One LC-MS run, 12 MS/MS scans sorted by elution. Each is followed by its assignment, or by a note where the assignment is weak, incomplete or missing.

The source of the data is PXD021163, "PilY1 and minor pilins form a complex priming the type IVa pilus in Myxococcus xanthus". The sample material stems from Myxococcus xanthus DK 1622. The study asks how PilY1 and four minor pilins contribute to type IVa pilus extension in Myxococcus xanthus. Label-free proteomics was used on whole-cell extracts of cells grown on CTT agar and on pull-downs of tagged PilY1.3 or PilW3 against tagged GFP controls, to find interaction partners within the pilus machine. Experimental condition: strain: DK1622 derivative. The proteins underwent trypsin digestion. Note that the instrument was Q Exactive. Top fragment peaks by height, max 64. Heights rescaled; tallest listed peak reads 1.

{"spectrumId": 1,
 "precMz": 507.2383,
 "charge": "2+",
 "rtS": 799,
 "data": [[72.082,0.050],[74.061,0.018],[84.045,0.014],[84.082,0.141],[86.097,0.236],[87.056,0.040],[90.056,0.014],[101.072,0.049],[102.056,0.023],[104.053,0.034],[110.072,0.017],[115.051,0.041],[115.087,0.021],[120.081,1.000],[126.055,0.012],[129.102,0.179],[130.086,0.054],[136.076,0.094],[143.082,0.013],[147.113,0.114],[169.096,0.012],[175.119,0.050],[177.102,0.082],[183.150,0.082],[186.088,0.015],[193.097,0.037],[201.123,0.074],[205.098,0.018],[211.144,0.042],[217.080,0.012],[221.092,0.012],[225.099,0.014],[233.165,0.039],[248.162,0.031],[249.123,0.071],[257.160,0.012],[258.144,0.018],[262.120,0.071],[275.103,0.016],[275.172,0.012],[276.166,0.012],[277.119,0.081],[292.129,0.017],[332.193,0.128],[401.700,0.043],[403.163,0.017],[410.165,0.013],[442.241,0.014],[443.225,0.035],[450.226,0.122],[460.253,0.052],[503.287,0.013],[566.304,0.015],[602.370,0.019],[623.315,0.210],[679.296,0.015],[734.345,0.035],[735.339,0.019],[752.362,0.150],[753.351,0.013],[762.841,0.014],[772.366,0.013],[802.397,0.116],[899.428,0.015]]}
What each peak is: 147.11 -> y(1) +K; 275.17 -> y(2) +Q; 332.19 -> y(3) +G; 460.25 -> y(4) +Q; 623.32 -> y(5) +Y; 752.36 -> y(6) +E; 899.43 -> y(7) +F; 115.05 -> b(2) +GG; 262.12 -> b(3) +F; 129.10 -> y(1)-H2O; 130.09 -> y(1)-NH3; 257.16 -> y(2)-H2O; 258.14 -> y(2)-NH3; 442.24 -> y(4)-H2O; 443.23 -> y(4)-NH3; 734.35 -> y(6)-H2O; 735.34 -> y(6)-NH3; 87.06 -> a(2); 177.10 -> internal GF-CO; 186.09 -> internal QG; 205.10 -> internal GF; 249.12 -> internal FE-CO; 277.12 -> internal FE; 292.13 -> internal YQ; 84.05 -> imm E-H2O; 84.08 -> imm K-NH3; 101.07 -> imm Q; 102.06 -> imm E; 120.08 -> imm F; 136.08 -> imm Y
Peptide candidates: {"GGFEYQGQK": 0.99}
Chemical formula: C45H64N12O15
Monoisotopic mass: 1012.4614 Da
Matched intensity: 69%
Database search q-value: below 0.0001
Organism: Myxococcus xanthus

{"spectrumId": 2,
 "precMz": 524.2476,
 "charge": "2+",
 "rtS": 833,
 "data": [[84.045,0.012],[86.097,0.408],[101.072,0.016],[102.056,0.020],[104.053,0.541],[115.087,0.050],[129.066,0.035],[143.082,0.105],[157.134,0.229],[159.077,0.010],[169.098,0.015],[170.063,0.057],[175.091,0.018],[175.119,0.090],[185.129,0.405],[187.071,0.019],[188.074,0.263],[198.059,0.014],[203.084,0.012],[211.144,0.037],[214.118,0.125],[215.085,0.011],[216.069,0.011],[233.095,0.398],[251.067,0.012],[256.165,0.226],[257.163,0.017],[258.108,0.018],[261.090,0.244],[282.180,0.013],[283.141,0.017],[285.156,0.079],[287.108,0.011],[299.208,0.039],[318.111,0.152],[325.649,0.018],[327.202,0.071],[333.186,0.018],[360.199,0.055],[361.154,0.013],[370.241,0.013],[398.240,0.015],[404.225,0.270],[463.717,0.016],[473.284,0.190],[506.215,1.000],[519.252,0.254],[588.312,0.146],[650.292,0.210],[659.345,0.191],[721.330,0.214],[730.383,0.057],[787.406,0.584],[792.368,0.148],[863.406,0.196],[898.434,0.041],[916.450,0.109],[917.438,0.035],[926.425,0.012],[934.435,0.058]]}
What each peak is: 175.12 -> y(1) +R; 360.20 -> y(3) +NA; 473.28 -> y(4) +L; 588.31 -> y(5) +D; 659.35 -> y(6) +A; 730.38 -> y(7) +A; 787.41 -> y(8) +G; 916.45 -> y(9) +E; 261.09 -> b(2) +ME; 318.11 -> b(3) +G; 898.43 -> y(9)-H2O; 233.10 -> a(2); 101.07 -> internal GA-CO; 115.09 -> internal AA-CO; 129.07 -> internal GA; 143.08 -> internal AA; 159.08 -> internal EG-CO; 187.07 -> internal EG; 258.11 -> internal EGA; 84.05 -> imm E-H2O; 86.10 -> imm L/I; 102.06 -> imm E; 104.05 -> imm M
Peptide candidates: {"MEGAADLNAR": 0.99}
Chemical formula: C41H70N14O16S
Monoisotopic mass: 1046.4815 Da
Matched intensity: 46%
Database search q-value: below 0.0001
Organism: Myxococcus xanthus
Probable second peptide in the scan: LAAAAMDATGR, 2+, precursor 524.27. Ions: 185.13 -> b(2); 256.17 -> b(3); 327.20 -> b(4); 333.19 -> y(3); 398.24 -> b(5); 404.23 -> y(4); 519.25 -> y(5); 650.29 -> y(6); 721.33 -> y(7); 792.37 -> y(8); 863.41 -> y(9); 934.44 -> y(10)

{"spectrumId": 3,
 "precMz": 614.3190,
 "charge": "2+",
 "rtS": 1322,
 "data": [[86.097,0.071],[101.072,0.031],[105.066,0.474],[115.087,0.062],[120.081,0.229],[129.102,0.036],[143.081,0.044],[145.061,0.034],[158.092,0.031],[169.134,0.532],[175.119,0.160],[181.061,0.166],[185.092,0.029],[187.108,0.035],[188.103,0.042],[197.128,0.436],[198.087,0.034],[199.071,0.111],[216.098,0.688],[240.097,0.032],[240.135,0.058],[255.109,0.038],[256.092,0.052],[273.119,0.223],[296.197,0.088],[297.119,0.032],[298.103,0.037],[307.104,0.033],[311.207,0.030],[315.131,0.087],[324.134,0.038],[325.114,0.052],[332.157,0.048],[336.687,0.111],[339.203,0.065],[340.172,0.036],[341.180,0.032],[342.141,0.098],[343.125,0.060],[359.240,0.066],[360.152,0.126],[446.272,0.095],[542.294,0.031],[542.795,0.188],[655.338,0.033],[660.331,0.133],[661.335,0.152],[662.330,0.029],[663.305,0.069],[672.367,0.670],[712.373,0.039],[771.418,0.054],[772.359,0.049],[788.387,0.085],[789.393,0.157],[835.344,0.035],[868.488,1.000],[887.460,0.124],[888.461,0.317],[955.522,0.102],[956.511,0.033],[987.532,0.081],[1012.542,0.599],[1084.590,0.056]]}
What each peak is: 175.12 -> y(1) +R; 359.24 -> y(3) +LA; 446.27 -> y(4) +S; 672.37 -> y(6) +PE; 336.69 -> y(6) 2+; 868.49 -> y(8) +PV; 955.52 -> y(9) +S; 1012.54 -> y(10) +G; 216.10 -> b(2) +SQ; 273.12 -> b(3) +G; 360.15 -> b(4) +S; 158.09 -> y(1)-NH3; 655.34 -> y(6)-NH3; 198.09 -> b(2)-H2O; 199.07 -> b(2)-NH3; 255.11 -> b(3)-H2O; 256.09 -> b(3)-NH3; 342.14 -> b(4)-H2O; 343.13 -> b(4)-NH3; 188.10 -> a(2); 332.16 -> a(4); 145.06 -> internal GS; 169.13 -> internal PV-CO; 185.09 -> internal SP; 197.13 -> internal PV; 341.18 -> internal GSPV; 86.10 -> imm L/I; 101.07 -> imm Q
Peptide candidates: {"SQGSPVPESLAR": 0.99}
Chemical formula: C51H86N16O19
Monoisotopic mass: 1226.6255 Da
Matched intensity: 63%
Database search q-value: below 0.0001
Organism: Myxococcus xanthus
Probable second peptide in the scan: AAPVVQGEDLAR, 2+, precursor 613.33. Ions: 143.08 -> b(2); 240.14 -> b(3); 339.20 -> b(4); 660.33 -> y(6); 788.39 -> y(7); 887.46 -> y(8)

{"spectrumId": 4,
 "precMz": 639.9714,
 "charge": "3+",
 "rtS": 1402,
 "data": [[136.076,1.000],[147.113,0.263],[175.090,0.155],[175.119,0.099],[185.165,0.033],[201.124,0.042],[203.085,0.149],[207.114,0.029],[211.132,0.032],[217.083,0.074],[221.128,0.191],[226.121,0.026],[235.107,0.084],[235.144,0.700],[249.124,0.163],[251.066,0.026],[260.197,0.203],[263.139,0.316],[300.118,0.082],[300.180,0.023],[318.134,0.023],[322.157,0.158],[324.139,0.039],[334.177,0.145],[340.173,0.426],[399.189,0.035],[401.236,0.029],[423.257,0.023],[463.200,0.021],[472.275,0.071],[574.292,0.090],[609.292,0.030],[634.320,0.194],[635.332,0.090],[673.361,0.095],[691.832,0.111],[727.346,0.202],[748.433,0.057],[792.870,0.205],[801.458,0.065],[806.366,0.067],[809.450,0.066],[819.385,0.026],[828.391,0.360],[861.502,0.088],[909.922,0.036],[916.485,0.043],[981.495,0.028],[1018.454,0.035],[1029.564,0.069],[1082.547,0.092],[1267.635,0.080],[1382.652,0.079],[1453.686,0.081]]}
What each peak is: 147.11 -> y(1) +K; 260.20 -> y(2) +L; 423.26 -> y(3) +Y; 809.45 -> y(6) +RET; 981.50 -> y(8) +GD; 1082.55 -> y(9) +T; 1267.64 -> y(11) +GQ; 634.32 -> y(11) 2+; 1382.65 -> y(12) +D; 691.83 -> y(12) 2+; 1453.69 -> y(13) +A; 727.35 -> y(13) 2+; 792.87 -> y(14) 2+ +M; 828.39 -> y(15) 2+ +A; 909.92 -> y(16) 2+ +Y; 263.14 -> b(2) +VY; 334.18 -> b(3) +A; 635.33 -> y(5)-H2O; 819.39 -> y(15)-H2O 2+; 235.14 -> a(2); 175.09 -> internal AM-CO; 203.09 -> internal AM; 207.11 -> internal YA-CO; 235.11 -> internal YA; 136.08 -> imm Y
Peptide candidates: {"VYAMADGQTGDRETYLK": 0.99}
Chemical formula: C82H128N22O29S
Monoisotopic mass: 1916.8938 Da
Matched intensity: 68%
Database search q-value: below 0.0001
Organism: Myxococcus xanthus

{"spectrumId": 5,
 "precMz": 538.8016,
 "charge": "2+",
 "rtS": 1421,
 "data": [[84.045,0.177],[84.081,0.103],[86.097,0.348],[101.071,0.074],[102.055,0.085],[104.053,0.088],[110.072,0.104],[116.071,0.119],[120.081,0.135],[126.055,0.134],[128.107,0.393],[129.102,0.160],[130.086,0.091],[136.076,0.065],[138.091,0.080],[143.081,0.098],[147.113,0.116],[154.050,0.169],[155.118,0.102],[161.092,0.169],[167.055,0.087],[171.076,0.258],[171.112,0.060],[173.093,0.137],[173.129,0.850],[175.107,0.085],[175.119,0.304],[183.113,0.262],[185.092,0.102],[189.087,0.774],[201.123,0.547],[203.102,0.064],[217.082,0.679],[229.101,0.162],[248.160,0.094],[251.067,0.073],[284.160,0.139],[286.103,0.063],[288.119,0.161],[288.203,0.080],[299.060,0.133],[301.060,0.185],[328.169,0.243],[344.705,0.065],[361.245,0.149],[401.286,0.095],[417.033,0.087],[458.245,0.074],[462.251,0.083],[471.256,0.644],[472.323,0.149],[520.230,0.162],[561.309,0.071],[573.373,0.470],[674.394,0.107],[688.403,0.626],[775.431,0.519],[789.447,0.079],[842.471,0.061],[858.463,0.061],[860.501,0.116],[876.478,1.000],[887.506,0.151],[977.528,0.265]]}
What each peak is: 175.12 -> y(1) +R; 288.20 -> y(2) +L; 401.29 -> y(3) +L; 472.32 -> y(4) +A; 573.37 -> y(5) +T; 688.40 -> y(6) +D; 344.71 -> y(6) 2+; 775.43 -> y(7) +S; 876.48 -> y(8) +T; 977.53 -> y(9) +T; 201.12 -> b(2) +VT; 858.46 -> y(8)-H2O; 183.11 -> b(2)-H2O; 284.16 -> b(3)-H2O; 173.13 -> a(2); 161.09 -> internal TS-CO; 171.08 -> internal TS-H2O; 173.09 -> internal TA; 175.11 -> internal TT-CO; 185.09 -> internal TT-H2O; 189.09 -> internal TS; 203.10 -> internal TT; 217.08 -> internal DT; 288.12 -> internal DTA; 86.10 -> imm L/I
Peptide candidates: {"VTTSDTALLR": 0.99}
Chemical formula: C45H81N13O17
Monoisotopic mass: 1075.5873 Da
Matched intensity: 61%
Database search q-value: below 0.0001
Organism: Myxococcus xanthus

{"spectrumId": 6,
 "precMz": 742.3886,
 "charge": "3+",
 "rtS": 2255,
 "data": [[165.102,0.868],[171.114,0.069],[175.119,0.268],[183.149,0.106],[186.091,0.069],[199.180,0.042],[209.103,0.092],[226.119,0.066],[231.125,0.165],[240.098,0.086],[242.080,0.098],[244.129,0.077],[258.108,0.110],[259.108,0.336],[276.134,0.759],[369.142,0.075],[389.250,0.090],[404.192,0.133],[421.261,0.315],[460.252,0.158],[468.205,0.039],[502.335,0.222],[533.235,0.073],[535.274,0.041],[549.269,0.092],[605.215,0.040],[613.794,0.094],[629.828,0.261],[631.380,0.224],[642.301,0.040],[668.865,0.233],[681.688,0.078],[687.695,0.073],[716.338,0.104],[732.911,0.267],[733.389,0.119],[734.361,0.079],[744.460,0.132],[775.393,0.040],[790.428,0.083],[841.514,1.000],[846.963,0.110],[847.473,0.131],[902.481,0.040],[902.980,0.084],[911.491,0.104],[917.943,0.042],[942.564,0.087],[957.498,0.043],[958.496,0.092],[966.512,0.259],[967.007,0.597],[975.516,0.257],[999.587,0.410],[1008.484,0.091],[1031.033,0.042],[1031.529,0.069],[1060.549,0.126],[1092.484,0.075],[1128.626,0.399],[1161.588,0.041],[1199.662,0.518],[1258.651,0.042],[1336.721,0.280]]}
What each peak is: 175.12 -> y(1) +R; 389.25 -> y(3) +TL; 502.34 -> y(4) +L; 631.38 -> y(5) +E; 744.46 -> y(6) +L; 841.51 -> y(7) +P; 421.26 -> y(7) 2+; 942.56 -> y(8) +T; 999.59 -> y(9) +G; 1128.63 -> y(10) +E; 1199.66 -> y(11) +A; 1336.72 -> y(12) +H; 668.87 -> y(12) 2+; 732.91 -> y(13) 2+ +K; 790.43 -> y(14) 2+ +D; 846.96 -> y(15) 2+ +L; 911.49 -> y(16) 2+ +E; 975.52 -> y(17) 2+ +Q; 276.13 -> b(2) +FQ; 404.19 -> b(3) +Q; 533.24 -> b(4) +E; 549.27 -> b(9) 2+; 613.79 -> b(10) 2+ +E; 642.30 -> b(11) 2+ +G; 902.48 -> y(16)-H2O 2+; 902.98 -> y(16)-NH3 2+; 966.51 -> y(17)-H2O 2+; 967.01 -> y(17)-NH3 2+; 1031.03 -> y(18)-NH3 2+; 259.11 -> b(2)-NH3; 1008.48 -> b(8)-H2O; 209.10 -> internal HA; 240.10 -> internal QE-H2O; 244.13 -> internal DK; 258.11 -> internal QE; 1031.53 -> y(18)-NH3 2+ 13C
Peptide candidates: {"FQQELDKHAEGTPLELTLR": 0.99}
Chemical formula: C98H157N27O32
Monoisotopic mass: 2224.1488 Da
Matched intensity: 72%
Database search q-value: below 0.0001
Organism: Myxococcus xanthus

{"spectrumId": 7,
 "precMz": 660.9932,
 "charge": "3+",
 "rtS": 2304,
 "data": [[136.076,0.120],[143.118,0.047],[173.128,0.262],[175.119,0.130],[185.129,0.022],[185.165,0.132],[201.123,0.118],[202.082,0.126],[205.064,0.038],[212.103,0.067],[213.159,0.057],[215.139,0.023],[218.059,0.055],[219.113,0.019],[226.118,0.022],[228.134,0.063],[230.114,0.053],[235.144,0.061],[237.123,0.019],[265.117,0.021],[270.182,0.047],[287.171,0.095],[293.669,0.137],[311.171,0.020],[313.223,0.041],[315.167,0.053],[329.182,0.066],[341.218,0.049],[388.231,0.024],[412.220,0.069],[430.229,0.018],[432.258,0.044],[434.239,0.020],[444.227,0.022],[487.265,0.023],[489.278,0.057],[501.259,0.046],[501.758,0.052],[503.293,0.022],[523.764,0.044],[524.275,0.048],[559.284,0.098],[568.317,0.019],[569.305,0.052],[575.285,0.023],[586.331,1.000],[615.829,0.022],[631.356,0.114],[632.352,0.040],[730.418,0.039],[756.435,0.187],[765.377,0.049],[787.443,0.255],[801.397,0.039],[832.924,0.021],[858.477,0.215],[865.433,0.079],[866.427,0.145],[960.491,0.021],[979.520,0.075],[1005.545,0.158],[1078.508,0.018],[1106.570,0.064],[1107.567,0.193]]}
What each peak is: 175.12 -> y(1) +R; 388.23 -> y(3) +NV; 489.28 -> y(4) +T; 586.33 -> y(5) +P; 293.67 -> y(5) 2+; 756.44 -> y(7) +GL; 960.49 -> y(9) +GM(+15.99); 201.12 -> b(2) +TV; 329.18 -> b(3) +Q; 430.23 -> b(4) +T; 1078.51 -> b(10); 568.32 -> y(5)-H2O; 569.31 -> y(5)-NH3; 311.17 -> b(3)-H2O; 412.22 -> b(4)-H2O; 575.29 -> b(5)-H2O; 173.13 -> a(2); 185.13 -> internal LA; 205.06 -> internal GM(+15.99); 212.10 -> internal QT-H2O; 228.13 -> internal VQ; 230.11 -> internal QT; 237.12 -> internal TY-CO; 265.12 -> internal TY; 315.17 -> internal TNV; 136.08 -> imm Y
Peptide candidates: {"TVQTYLAEDGM(+15.99)GLPTNVR": 0.99}
Chemical formula: C84H137N23O30S
Monoisotopic mass: 1979.9622 Da
Matched intensity: 50%
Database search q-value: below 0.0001
Organism: Myxococcus xanthus

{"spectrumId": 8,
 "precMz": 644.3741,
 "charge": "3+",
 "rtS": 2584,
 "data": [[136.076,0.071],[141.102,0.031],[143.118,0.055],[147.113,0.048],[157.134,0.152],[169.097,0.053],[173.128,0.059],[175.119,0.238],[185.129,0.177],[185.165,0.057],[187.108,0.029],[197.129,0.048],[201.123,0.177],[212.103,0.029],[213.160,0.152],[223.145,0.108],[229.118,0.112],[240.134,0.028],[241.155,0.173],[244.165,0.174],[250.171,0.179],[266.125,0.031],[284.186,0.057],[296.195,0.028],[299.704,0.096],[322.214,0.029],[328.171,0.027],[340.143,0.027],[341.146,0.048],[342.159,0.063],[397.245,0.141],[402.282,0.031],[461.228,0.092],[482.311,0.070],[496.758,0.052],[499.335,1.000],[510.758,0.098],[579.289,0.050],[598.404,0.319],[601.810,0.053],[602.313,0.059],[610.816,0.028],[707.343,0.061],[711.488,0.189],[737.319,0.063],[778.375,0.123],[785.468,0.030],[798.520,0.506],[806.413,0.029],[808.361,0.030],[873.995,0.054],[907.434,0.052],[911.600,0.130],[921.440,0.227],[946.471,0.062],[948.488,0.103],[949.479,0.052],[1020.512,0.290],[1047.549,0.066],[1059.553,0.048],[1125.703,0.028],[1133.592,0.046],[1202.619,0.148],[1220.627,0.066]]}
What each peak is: 175.12 -> y(1) +R; 402.28 -> y(3) +VK; 499.34 -> y(4) +P; 250.17 -> y(4) 2+; 598.40 -> y(5) +V; 299.70 -> y(5) 2+; 711.49 -> y(6) +L; 798.52 -> y(7) +S; 911.60 -> y(8) +L; 1125.70 -> y(10) +DV; 874.00 -> y(16) 2+; 185.13 -> b(2) +LA; 579.29 -> b(6); 707.34 -> b(7) +Q; 806.41 -> b(8) +V; 921.44 -> b(9) +D; 461.23 -> b(9) 2+; 1020.51 -> b(10) +V; 510.76 -> b(10) 2+; 1133.59 -> b(11) +L; 1220.63 -> b(12) +S; 610.82 -> b(12) 2+; 482.31 -> y(4)-NH3; 1202.62 -> b(12)-H2O; 601.81 -> b(12)-H2O 2+; 157.13 -> a(2); 173.13 -> internal LS-CO; 185.17 -> internal VL-CO; 197.13 -> internal VP; 201.12 -> internal LS; 213.16 -> internal VL; 266.13 -> internal HQ; 296.20 -> internal VPV; 397.25 -> internal SLVP; 602.31 -> b(12)-H2O 2+ 13C
Peptide candidates: {"LAEAGHQVDVLSLVPVKR": 0.99}
Chemical formula: C86H147N25O25
Monoisotopic mass: 1930.1000 Da
Matched intensity: 73%
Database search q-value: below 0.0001
Organism: Myxococcus xanthus

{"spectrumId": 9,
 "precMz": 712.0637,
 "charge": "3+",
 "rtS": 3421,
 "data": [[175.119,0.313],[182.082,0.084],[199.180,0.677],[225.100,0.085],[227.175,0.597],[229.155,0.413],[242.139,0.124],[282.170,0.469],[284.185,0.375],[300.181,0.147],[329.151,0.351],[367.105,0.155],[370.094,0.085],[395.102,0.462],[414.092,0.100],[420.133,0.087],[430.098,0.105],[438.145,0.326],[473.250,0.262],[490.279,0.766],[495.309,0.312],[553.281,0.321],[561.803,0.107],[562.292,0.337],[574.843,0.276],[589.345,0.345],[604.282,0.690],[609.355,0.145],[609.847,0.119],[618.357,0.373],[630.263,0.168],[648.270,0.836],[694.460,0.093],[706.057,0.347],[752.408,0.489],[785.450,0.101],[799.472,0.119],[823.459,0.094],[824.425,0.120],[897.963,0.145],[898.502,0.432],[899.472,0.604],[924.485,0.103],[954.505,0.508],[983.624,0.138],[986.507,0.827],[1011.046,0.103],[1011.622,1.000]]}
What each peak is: 175.12 -> y(1) +R; 490.28 -> y(4) +PAF; 589.35 -> y(5) +V; 752.41 -> y(6) +Y; 899.47 -> y(7) +F; 986.51 -> y(8) +S; 562.29 -> y(9) 2+ +H; 897.96 -> y(15) 2+; 954.51 -> y(16) 2+ +I; 1011.05 -> y(17) 2+ +L; 227.18 -> b(2) +LL; 799.47 -> b(7); 1011.62 -> b(9) +VL; 574.84 -> b(10) 2+ +H; 618.36 -> b(11) 2+ +S; 473.25 -> y(4)-NH3; 553.28 -> y(9)-H2O 2+; 609.36 -> b(11)-H2O 2+; 609.85 -> b(11)-NH3 2+; 898.50 -> b(16)-NH3 2+; 199.18 -> a(2); 983.62 -> a(9); 706.06 -> prec-H2O 3+; 225.10 -> internal HS
Peptide candidates: {"LLITSRDVLHSFYVPAFR": 0.80, "LLLTSRDVIHSFYVPAFR": 0.15}
Mass alone cannot separate the I and L versions.

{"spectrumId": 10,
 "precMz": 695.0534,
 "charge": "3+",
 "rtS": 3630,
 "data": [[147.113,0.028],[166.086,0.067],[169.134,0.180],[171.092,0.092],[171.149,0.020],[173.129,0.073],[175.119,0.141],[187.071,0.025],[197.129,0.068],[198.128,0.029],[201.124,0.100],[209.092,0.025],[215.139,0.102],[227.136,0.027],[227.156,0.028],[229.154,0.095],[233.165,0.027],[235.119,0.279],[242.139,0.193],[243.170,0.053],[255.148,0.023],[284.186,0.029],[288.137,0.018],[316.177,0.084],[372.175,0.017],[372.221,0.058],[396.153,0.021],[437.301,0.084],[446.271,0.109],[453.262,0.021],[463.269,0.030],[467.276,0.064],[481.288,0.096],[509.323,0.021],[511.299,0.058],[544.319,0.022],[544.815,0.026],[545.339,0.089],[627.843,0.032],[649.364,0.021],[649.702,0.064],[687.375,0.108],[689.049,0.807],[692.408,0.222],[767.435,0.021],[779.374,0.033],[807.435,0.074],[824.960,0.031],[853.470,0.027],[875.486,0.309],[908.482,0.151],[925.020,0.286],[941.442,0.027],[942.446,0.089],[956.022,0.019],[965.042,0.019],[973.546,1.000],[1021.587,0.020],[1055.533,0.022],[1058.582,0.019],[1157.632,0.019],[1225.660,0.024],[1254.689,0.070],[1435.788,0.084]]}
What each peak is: 175.12 -> y(1) +R; 446.27 -> y(4) +GTL; 545.34 -> y(5) +V; 692.41 -> y(6) +F; 807.44 -> y(7) +D; 908.48 -> y(8) +T; 1225.66 -> y(11) +GFL; 1435.79 -> y(13) +PL; 824.96 -> y(15) 2+ +GR; 875.49 -> y(16) 2+ +T; 925.02 -> y(17) 2+ +V; 973.55 -> y(18) 2+ +P; 649.36 -> y(18) 3+; 235.12 -> b(2) +HP; 372.22 -> y(3)-NH3; 965.04 -> y(18)-NH3 2+; 316.18 -> b(3)-H2O; 687.38 -> b(13)-H2O 2+; 689.05 -> prec-H2O 3+; 169.13 -> internal PV-CO; 173.13 -> internal VT-CO; 197.13 -> internal PV; 201.12 -> internal VT; 215.14 -> internal LT; 511.30 -> internal PVTGR
Peptide candidates: {"HPVTGRPLGFLTDFVGTLR": 0.99}
Chemical formula: C96H151N27O25
Monoisotopic mass: 2082.1374 Da
Matched intensity: 73%
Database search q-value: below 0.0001
Organism: Myxococcus xanthus

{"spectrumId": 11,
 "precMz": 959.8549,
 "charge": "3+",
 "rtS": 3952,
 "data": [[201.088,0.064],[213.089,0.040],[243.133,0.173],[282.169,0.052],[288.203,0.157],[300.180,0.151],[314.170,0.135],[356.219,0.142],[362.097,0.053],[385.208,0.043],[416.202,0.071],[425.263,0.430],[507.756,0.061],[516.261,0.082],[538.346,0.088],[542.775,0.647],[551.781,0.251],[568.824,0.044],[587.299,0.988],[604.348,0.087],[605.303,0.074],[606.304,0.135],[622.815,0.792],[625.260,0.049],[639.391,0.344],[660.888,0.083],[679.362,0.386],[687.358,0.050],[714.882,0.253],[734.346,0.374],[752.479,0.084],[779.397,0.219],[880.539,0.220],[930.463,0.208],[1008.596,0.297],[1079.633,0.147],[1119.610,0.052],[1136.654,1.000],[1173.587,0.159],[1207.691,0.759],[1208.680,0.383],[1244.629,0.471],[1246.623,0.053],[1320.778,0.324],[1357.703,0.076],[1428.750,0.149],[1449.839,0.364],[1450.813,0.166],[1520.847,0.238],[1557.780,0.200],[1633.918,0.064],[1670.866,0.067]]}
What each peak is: 288.20 -> y(2) +LR; 425.26 -> y(3) +H; 538.35 -> y(4) +I; 639.39 -> y(5) +T; 752.48 -> y(6) +I; 880.54 -> y(7) +Q; 1008.60 -> y(8) +Q; 1079.63 -> y(9) +A; 1136.65 -> y(10) +G; 568.82 -> y(10) 2+; 1207.69 -> y(11) +A; 604.35 -> y(11) 2+; 1320.78 -> y(12) +L; 660.89 -> y(12) 2+; 1449.84 -> y(13) +E; 1520.85 -> y(14) +A; 1633.92 -> y(15) +L; 734.35 -> b(6); 416.20 -> b(7) 2+ +P; 930.46 -> b(8) +V; 516.26 -> b(9) 2+ +T; 551.78 -> b(10) 2+ +A; 1173.59 -> b(11) +A; 587.30 -> b(11) 2+; 1244.63 -> b(12) +A; 622.82 -> b(12) 2+; 1357.70 -> b(13) +L; 679.36 -> b(13) 2+; 1428.75 -> b(14) +A; 714.88 -> b(14) 2+; 1557.78 -> b(15) +E; 779.40 -> b(15) 2+; 1670.87 -> b(16) +L; 1119.61 -> y(10)-NH3; 507.76 -> b(9)-NH3 2+; 542.78 -> b(10)-H2O 2+; 201.09 -> internal AE; 213.09 -> internal PD; 243.13 -> internal EL; 314.17 -> internal LAE; 385.21 -> internal ALAE
Peptide candidates: {"RTTYPDPVTAAALAELAGAQQITIHLR": 0.99}
Chemical formula: C127H209N37O39
Monoisotopic mass: 2876.5508 Da
Matched intensity: 89%
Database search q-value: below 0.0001
Organism: Myxococcus xanthus

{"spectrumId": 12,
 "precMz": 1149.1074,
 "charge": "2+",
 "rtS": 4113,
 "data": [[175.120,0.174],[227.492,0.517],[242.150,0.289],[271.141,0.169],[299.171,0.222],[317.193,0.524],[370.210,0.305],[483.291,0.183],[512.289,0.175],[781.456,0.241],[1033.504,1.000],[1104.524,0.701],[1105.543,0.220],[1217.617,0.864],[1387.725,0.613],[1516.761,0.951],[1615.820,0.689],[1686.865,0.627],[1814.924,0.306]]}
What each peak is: 175.12 -> y(1) +R; 317.19 -> y(3) +AA; 1033.50 -> y(10); 1104.52 -> y(11) +A; 1217.62 -> y(12) +L; 1387.73 -> y(14) +GI; 1516.76 -> y(15) +E; 1615.82 -> y(16) +V; 1686.87 -> y(17) +A; 1814.92 -> y(18) +Q; 242.15 -> b(3) +LGA; 483.29 -> b(6) +VAA; 781.46 -> b(9) +QAV; 271.14 -> internal AAQ; 299.17 -> internal QAV; 370.21 -> internal VAAQ
Peptide candidates: {"LGAVAAQAVEGILAGVQETSDAAR": 0.90}
Chemical formula: C97H165N29O35
Monoisotopic mass: 2296.2023 Da
Matched intensity: 90%
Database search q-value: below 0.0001